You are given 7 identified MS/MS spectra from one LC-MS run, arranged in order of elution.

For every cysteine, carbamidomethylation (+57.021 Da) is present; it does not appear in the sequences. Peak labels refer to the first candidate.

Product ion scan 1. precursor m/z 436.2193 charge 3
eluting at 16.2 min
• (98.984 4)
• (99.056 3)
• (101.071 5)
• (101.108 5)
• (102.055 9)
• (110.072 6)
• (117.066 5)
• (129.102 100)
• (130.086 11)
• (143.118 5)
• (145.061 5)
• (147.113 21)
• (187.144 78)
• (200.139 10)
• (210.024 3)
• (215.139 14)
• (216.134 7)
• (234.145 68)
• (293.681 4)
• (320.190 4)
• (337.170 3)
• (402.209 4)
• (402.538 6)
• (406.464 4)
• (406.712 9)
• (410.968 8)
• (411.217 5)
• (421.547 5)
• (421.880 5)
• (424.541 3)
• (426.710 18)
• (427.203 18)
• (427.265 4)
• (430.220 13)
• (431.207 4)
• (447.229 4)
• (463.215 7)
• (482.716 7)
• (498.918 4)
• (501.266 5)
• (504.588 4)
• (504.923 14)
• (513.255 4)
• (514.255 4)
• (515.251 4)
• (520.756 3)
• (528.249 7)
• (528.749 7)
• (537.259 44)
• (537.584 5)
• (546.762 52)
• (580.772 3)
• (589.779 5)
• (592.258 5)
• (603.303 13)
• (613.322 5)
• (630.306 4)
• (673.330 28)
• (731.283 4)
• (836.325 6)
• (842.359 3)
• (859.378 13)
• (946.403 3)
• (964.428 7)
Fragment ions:
* 147.11 = y1
* 234.15 = y2
* 463.22 = y4
* 592.26 = y5
* 836.33 = y7
* 964.43 = y8
* 482.72 = y8++
* 546.76 = y9++
* 603.30 = y10++
* 402.54 = y10+++
* 215.14 = b2
* 293.68 = b5++
* 537.26 = b9++
* 580.77 = b10++
* 129.10 = y1-H2O
* 130.09 = y1-NH3
* 216.13 = y2-H2O
* 946.40 = y8-H2O
* 528.25 = b9-H2O++
* 528.75 = b9-NH3++
* 187.14 = a2
* 430.22 = prec-H2O+++
* 501.27 = int KKDE
* 101.11 = immonium K
* 102.06 = immonium E
Match: TLKKDEENDSK (confidence 0.90)
Elemental formula: C53H91N15O23
Error: -3.9 ppm
Protein: Cytoplasmic dynein 1 intermediate chain 2 (DYNC1I2, Q13409)

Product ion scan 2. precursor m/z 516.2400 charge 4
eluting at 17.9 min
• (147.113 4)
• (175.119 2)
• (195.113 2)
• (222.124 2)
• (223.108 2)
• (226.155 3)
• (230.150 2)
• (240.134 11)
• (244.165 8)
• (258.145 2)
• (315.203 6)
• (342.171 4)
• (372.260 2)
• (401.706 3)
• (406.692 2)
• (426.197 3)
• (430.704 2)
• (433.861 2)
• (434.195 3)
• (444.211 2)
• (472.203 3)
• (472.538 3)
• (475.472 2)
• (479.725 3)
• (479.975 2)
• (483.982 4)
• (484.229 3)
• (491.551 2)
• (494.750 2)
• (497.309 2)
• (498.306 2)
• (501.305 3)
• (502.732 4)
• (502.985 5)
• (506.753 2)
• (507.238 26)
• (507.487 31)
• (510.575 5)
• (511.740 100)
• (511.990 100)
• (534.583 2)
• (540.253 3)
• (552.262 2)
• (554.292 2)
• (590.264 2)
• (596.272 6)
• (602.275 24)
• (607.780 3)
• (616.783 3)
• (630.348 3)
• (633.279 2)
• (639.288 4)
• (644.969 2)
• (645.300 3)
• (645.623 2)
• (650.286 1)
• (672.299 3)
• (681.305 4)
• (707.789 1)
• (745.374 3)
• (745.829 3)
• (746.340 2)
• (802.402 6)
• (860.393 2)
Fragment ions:
* 147.11 = y1
* 244.17 = y2
* 372.26 = y3
* 501.31 = y4
* 630.35 = y5
* 745.37 = y6
* 860.39 = y7
* 430.70 = y7++
* 494.75 = y8++
* 552.26 = y9++
* 616.78 = y10++
* 681.31 = y11++
* 745.83 = y12++
* 540.25 = y13+++
* 602.28 = y15+++
* 644.97 = y16+++
* 483.98 = y16++++
* 258.15 = b2
* 444.21 = b4
* 639.29 = b16+++
* 226.16 = y2-H2O
* 607.78 = y10-H2O++
* 672.30 = y11-H2O++
* 240.13 = b2-H2O
* 426.20 = b4-H2O
* 554.29 = b5-H2O
* 342.17 = b6-H2O++
* 406.69 = b7-H2O++
* 650.29 = b11-H2O++
* 230.15 = a2
* 511.74 = prec-H2O++++
* 511.99 = prec-NH3++++
* 484.23 = y16++++ M+1
* 645.30 = y16+++ M+1
Match: EKGEKEEEDKDDEEKPK (confidence 0.90)
Elemental formula: C84H136N22O38
Error: -3.7 ppm

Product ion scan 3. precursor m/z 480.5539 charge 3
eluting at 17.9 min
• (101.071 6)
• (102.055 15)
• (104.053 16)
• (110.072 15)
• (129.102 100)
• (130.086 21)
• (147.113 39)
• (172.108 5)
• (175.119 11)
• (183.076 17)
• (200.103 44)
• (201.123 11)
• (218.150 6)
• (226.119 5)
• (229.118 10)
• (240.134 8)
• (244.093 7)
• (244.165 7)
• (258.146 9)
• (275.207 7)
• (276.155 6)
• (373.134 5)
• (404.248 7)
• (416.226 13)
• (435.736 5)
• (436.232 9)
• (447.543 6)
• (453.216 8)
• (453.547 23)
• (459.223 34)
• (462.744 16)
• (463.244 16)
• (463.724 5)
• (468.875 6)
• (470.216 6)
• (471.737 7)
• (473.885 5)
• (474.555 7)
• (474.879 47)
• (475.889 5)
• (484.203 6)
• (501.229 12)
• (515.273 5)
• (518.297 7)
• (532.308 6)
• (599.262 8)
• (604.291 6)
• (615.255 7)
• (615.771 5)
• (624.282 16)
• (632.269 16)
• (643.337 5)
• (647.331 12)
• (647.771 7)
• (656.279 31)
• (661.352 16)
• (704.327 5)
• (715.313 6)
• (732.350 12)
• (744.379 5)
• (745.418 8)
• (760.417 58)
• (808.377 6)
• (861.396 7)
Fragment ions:
* 147.11 = y1
* 276.16 = y2
* 404.25 = y3
* 532.31 = y4
* 661.35 = y5
* 808.38 = y6
* 470.22 = y7++
* 599.26 = y9++
* 656.28 = y10++
* 501.23 = b4
* 632.27 = b5
* 129.10 = y1-H2O
* 130.09 = y1-NH3
* 258.15 = y2-H2O
* 643.34 = y5-H2O
* 624.28 = y10-CH4SO++
* 647.77 = y10-NH3++
* 226.12 = b2-NH3
* 484.20 = b4-NH3
* 459.22 = prec-CH4SO+++
* 474.56 = prec-H2O+++
* 474.88 = prec-NH3+++
* 373.13 = int NEE
* 101.07 = immonium Q
* 102.06 = immonium E
* 104.05 = immonium M
Match: KNEEMM[Oxidation]EQKEK (confidence 0.98)
Elemental formula: C57H98N16O23S2
Error: -2.3 ppm
Protein: Guanylate-binding protein 2 (GBP2, P32456)

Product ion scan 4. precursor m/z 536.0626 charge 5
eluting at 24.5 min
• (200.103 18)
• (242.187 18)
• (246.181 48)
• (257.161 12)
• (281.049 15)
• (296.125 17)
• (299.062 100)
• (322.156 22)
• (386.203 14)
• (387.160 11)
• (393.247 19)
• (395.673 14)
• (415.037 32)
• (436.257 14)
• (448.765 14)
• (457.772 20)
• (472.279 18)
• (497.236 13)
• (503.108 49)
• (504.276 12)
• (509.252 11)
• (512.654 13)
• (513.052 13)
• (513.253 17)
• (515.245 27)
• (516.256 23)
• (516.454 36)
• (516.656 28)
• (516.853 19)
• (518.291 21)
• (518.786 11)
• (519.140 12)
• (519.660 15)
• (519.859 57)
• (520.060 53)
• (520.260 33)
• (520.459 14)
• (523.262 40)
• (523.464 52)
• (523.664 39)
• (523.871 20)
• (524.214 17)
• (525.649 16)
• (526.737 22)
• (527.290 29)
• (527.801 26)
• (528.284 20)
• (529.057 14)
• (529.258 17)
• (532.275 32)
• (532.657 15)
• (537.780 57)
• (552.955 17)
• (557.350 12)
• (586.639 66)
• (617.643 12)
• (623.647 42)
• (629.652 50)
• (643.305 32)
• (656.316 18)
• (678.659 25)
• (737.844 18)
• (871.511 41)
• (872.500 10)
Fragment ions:
* 246.18 = y2
* 472.28 = y4
* 393.25 = y7++
* 457.77 = y8++
* 552.96 = y14+++
* 586.64 = y15+++
* 629.65 = y16+++
* 678.66 = y17+++
* 257.16 = b2
* 386.20 = b3
* 515.25 = b4
* 643.31 = b5
* 322.16 = b5++
* 395.67 = b6++
* 448.77 = y8-H2O++
* 497.24 = b4-H2O
* 387.16 = b6-NH3++
* 523.26 = prec-CH4SO^5
* 532.66 = prec-NH3^5
* 523.46 = prec-CH4SO^5 M+1
* 523.66 = prec-CH4SO^5 M+2
Match: KQEEQM[Oxidation]ETEQQNKDEGKKPEVK (confidence 0.99)
Elemental formula: C109H182N32O44S
Error: +2.2 ppm
Protein: PC4 and SFRS1-interacting protein (PSIP1, O75475)

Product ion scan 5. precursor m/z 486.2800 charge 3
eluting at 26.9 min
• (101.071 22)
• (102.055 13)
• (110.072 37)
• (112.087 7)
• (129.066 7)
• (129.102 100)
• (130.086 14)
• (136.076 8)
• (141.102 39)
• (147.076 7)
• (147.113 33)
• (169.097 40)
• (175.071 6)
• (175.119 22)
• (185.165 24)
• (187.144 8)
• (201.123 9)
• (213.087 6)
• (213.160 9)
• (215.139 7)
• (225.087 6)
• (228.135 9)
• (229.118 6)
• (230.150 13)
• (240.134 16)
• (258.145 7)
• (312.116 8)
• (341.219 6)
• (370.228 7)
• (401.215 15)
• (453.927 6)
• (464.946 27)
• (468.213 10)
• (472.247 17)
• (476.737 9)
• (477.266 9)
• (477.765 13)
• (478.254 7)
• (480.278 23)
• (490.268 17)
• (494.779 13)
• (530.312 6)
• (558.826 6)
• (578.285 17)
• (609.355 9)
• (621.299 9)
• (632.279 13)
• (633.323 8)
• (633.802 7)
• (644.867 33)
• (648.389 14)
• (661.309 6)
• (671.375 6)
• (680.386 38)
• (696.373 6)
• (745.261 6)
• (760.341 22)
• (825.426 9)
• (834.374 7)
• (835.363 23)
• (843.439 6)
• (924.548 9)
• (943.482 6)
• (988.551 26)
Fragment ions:
* 147.11 = y1
* 490.27 = y4
* 988.55 = y9
* 494.78 = y9++
* 558.83 = y10++
* 609.36 = y11++
* 644.87 = y12++
* 680.39 = y13++
* 453.93 = y13+++
* 169.10 = b2
* 240.13 = b3
* 129.10 = y1-H2O
* 130.09 = y1-NH3
* 924.55 = y9-CH4SO
* 648.39 = y13-CH4SO++
* 671.38 = y13-H2O++
* 141.10 = a2
* 464.95 = prec-CH4SO+++
* 480.28 = prec-H2O+++
Match: PAATKPATTKPM[Oxidation]VK (confidence 0.99)
Elemental formula: C64H113N17O19S
Error: +4.3 ppm
Protein: Collagen alpha-3(VI) chain (COL6A3, P12111)

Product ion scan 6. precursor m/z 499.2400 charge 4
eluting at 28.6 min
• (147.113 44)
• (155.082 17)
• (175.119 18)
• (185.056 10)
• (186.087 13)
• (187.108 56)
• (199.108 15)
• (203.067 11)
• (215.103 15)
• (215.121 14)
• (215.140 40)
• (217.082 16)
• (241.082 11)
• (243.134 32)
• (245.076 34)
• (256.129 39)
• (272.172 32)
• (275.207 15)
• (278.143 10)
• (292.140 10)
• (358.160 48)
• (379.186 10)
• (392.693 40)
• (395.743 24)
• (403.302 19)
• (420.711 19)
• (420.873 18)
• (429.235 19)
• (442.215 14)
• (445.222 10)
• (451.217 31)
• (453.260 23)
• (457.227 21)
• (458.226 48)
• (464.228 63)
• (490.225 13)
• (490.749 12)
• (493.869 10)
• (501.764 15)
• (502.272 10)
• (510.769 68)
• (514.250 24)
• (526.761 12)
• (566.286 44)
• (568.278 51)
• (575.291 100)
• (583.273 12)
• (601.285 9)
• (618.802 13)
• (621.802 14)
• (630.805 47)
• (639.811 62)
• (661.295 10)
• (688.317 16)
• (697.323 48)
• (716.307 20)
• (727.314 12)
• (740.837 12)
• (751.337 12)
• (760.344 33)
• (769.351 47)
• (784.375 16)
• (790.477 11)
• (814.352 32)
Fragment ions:
* 147.11 = y1
* 275.21 = y2
* 403.30 = y3
* 790.48 = y7
* 395.74 = y7++
* 453.26 = y8++
* 510.77 = y9++
* 575.29 = y10++
* 639.81 = y11++
* 697.32 = y12++
* 740.84 = y13++
* 769.35 = y14++
* 243.13 = b2
* 358.16 = b3
* 457.23 = b4
* 514.25 = b5
* 601.29 = b6
* 716.31 = b7
* 501.76 = y9-H2O++
* 566.29 = y10-H2O++
* 630.81 = y11-H2O++
* 688.32 = y12-H2O++
* 760.34 = y14-H2O++
* 583.27 = b6-H2O
* 215.14 = a2
* 429.24 = a4
* 185.06 = int SD-H2O
* 187.11 = int DV-CO
* 203.07 = int SD
* 215.10 = int DV
* 217.08 = int ED-CO
* 245.08 = int ED
Match: IEDVGSDEEDDSGKDKKK (confidence 0.90)
Elemental formula: C80H132N22O37
Error: +9.3 ppm

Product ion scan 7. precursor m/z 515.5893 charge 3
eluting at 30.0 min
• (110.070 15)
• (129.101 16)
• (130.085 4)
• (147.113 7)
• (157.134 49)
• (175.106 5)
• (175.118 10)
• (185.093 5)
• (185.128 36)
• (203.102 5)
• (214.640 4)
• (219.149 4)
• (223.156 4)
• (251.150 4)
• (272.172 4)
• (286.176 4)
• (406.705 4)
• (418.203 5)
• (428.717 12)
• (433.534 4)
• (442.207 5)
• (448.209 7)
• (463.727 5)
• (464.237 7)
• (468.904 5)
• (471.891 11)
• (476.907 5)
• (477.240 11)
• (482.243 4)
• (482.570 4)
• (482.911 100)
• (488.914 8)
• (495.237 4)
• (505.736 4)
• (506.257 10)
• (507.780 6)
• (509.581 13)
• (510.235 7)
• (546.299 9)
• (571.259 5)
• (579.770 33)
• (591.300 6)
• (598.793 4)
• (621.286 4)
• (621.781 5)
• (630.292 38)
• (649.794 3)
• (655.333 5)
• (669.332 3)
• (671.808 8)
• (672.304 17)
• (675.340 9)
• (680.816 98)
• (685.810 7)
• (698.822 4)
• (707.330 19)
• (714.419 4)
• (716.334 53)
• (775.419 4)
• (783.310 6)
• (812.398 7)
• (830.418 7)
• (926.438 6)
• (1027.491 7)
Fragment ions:
* 175.12 = y1
* 418.20 = y3
* 546.30 = y4
* 675.34 = y5
* 812.40 = y6
* 406.71 = y6++
* 926.44 = y7
* 463.73 = y7++
* 1027.49 = y8
* 579.77 = y9++
* 630.29 = y10++
* 680.82 = y11++
* 716.33 = y12++
* 185.13 = b2
* 286.18 = b3
* 505.74 = y8-NH3++
* 571.26 = y9-NH3++
* 621.29 = y10-H2O++
* 621.78 = y10-NH3++
* 671.81 = y11-H2O++
* 672.30 = y11-NH3++
* 707.33 = y12-H2O++
* 157.13 = a2
* 509.58 = prec-H2O+++
* 175.11 = int TT-CO
* 185.09 = int TT-H2O
* 203.10 = int TT
* 110.07 = immonium H
Match: LATTMTNHEKNER (confidence 0.99)
Elemental formula: C62H105N21O23S
Error: +3.1 ppm
Protein: Broad substrate specificity ATP-binding cassette transporter ABCG2 (ABCG2, Q9UNQ0)

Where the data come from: This sample is of Homo sapiens origin. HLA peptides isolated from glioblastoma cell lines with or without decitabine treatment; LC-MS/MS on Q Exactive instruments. Experimental condition: material: glioblastoma cell line cells. Peptides were fragmented with HCD.